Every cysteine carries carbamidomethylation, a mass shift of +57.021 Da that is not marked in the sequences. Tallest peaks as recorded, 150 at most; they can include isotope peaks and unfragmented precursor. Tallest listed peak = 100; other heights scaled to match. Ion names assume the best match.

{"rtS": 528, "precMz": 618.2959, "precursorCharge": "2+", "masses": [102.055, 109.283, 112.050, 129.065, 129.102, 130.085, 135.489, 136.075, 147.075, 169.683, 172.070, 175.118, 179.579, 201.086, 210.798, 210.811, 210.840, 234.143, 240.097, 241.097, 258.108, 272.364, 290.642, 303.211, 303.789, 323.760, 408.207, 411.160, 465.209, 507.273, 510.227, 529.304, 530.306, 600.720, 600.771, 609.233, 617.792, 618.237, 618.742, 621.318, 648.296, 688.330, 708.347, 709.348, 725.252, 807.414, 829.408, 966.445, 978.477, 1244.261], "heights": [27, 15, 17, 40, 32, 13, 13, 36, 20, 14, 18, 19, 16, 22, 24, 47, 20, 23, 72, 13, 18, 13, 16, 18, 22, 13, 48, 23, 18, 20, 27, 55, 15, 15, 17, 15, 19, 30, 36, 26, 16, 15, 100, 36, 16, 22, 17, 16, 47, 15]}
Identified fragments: 234.14: y2, 408.21: y4, 507.27: y5, 621.32: y6, 708.35: y7, 807.41: y8, 978.48: y10, 258.11: b2, 129.10: y1-18, 130.09: y1-17, 240.10: b2-18, 411.16: b4-18, 510.23: b5-18, 102.06: a1, 172.07: GN internal, 709.35: y7 M+1
Sequence: EQGNVSNVSSSK - 99%
Molecular formula: C48H82N16O22
Precursor error: -1.4 ppm
Matched intensity: 44%
Cleavages seen: 7 of 11
Precursor neutral mass: 1234.577 Da
Specificity: one end was not made by the enzyme

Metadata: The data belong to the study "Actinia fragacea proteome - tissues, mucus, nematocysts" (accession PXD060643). The specimen is from Actinia fragacea. Conditions of this sample: extract: SDT buffer protein extract, trypsin digest. The protein sample was treated with trypsin for digestion. Instrument: Q Exactive HF; fragmentation: HCD.